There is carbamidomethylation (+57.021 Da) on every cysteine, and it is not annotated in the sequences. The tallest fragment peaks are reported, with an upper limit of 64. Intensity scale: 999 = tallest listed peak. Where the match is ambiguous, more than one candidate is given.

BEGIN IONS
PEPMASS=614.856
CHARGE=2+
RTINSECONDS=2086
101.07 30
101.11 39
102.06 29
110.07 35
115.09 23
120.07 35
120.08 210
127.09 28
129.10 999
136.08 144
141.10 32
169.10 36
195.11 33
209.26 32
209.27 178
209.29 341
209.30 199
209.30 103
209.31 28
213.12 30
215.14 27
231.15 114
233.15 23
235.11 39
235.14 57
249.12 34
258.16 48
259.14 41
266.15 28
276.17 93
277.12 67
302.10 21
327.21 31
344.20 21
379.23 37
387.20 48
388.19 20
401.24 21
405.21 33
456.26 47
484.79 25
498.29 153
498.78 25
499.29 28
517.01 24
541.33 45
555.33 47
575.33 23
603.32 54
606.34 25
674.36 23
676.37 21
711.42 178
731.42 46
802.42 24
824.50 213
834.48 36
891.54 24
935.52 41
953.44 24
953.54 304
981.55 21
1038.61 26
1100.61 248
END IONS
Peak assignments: y_1 (120.07); y_2 (233.15); y_4 (401.24); y_5 (498.29); y_7 (711.42); y_8 (824.50); y_9 (953.54); y_10 (1100.61); b_2 (276.17); b_3 (405.21); b_6 (731.42); b_9++ (498.78); b_10++ (555.33); y_1-H2O (102.06); y_2-H2O (215.14); y_9-H2O (935.52); b_2-H2O (258.16); b_2-NH3 (259.14); b_3-H2O (387.20); b_3-NH3 (388.19); a_1 (101.11); p-NH3++ (606.34); PPA internal (266.15); LGR internal (327.21); PPAL internal (379.23); ELGR internal (456.26); immonium F (120.08); b_9++ iso1 (499.29)
Peptide call: KFELGRPPALT
Reliability: 99%
Alternatives: none found
Theoretical neutral mass: 1227.6976 Da | Share of listed intensity explained: 41% | Cleavages seen: 8 of 10 | Protein match: 40S ribosomal protein S8 (BOX15_Mlig003328g1, A0A267G1U1) | Position in protein: 23-33 | Neutral mass: 1227.697 Da

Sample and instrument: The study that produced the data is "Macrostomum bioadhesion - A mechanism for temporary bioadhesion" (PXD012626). The sample comes from Macrostomum lignano. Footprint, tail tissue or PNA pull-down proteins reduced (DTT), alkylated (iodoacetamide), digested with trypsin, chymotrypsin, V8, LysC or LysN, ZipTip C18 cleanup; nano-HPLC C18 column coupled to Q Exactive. The sample: strain: DV1. Digestion enzyme: trypsin. Acquired on Q Exactive with HCD.